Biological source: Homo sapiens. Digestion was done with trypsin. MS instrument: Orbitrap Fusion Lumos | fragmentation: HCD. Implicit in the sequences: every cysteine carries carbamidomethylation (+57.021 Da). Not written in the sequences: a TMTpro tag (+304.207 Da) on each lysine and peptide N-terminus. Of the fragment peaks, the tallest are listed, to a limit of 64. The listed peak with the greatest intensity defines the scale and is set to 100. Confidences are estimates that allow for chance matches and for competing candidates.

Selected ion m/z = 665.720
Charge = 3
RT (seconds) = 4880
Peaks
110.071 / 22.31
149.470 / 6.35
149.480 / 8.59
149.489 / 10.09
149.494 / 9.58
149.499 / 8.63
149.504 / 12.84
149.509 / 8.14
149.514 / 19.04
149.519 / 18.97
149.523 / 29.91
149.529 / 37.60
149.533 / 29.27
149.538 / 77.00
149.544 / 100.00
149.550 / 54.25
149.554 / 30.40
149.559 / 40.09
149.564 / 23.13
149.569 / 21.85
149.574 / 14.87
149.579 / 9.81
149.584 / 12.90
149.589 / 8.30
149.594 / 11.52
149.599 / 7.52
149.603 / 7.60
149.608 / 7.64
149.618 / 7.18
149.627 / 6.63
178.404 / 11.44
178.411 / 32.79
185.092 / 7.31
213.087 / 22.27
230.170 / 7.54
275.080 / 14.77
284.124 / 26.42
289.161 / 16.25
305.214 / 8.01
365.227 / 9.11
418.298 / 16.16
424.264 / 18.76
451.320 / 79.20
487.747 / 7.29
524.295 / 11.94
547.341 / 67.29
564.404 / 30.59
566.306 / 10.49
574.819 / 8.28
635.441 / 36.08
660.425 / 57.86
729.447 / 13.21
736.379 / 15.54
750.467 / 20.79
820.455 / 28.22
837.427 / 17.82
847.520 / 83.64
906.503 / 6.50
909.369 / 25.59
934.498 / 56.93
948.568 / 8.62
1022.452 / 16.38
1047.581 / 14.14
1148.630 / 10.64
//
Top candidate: LEICNLTPDALK
Conf.: 0.99
Elemental formula: C76[13C]14H153N17[15N]4O26S; Matched intensity: 39%; Backbone bonds with an ion: 11 of 11; Precursor neutral mass: 1994.138 Da
Fragment annotation: 451.320 y(1), 564.404 y(2), 635.441 y(3), 750.467 y(4), 847.520 y(5), 424.264 y(5)^2+, 948.568 y(6), 418.298 b(1), 547.341 b(2), 660.425 b(3), 820.455 b(4), 934.498 b(5), 1047.581 b(6), 1148.630 b(7), 906.503 a(5), 284.124 internal-PDA, 305.214 intact tag